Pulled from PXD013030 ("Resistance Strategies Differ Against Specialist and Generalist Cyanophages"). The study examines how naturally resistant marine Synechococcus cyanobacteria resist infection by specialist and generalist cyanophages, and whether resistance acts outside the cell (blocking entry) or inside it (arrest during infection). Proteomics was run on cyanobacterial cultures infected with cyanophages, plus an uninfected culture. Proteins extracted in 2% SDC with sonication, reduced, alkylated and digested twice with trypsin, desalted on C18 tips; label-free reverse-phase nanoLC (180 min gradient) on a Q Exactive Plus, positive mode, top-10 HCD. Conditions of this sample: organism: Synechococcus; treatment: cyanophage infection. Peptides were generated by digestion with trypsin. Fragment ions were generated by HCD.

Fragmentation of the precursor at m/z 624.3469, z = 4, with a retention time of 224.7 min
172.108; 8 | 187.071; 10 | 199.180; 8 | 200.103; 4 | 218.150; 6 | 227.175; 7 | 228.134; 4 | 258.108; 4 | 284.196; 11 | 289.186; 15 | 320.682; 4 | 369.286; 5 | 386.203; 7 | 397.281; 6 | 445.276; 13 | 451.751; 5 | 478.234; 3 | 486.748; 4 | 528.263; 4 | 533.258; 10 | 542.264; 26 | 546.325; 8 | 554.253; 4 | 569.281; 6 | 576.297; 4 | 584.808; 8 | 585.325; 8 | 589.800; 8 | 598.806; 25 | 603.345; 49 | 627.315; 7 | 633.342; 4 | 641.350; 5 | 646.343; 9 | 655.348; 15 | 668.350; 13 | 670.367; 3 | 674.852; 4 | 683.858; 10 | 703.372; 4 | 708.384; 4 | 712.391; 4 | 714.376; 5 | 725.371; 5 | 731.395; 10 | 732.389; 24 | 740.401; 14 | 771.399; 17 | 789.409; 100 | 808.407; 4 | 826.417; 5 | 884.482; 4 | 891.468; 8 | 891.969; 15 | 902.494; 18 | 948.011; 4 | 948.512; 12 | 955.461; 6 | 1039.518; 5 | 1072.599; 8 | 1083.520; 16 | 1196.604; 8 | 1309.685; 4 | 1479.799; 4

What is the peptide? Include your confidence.
LGHNFVGTEQILLGLIGEGTGVAAK
How sure: 0.99
Close rivals: none in contention

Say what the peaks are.
y2 at 218.150, y3 at 289.186, y5 at 445.276, y6 at 546.325, y7 at 603.345, y8 at 732.389, y9 at 789.409, y10 at 902.494, y10++ at 451.751, y12 at 1072.599, b5 at 569.281, b6 at 668.350, b7 at 725.371, b8 at 826.417, b9 at 955.461, b9++ at 478.234, b10 at 1083.520, b10++ at 542.264, b11 at 1196.604, b11++ at 598.806, b12 at 1309.685, b12++ at 655.348, b14 at 1479.799, b14++ at 740.401, y8-H2O at 714.376, y9-H2O at 771.399, y9-H2O++ at 386.203, y10-H2O at 884.482, b8-H2O at 808.407, b10-H2O++ at 533.258, b11-H2O++ at 589.800, b12-H2O++ at 646.343, b13-NH3++ at 703.372, b14-H2O++ at 731.395, int(GE) at 187.071, int(IL-CO) at 199.180, int(IL) at 227.175, int(GVA) at 228.134, int(EQ) at 258.108, int(LLG) at 284.196, int(ILLG) at 397.281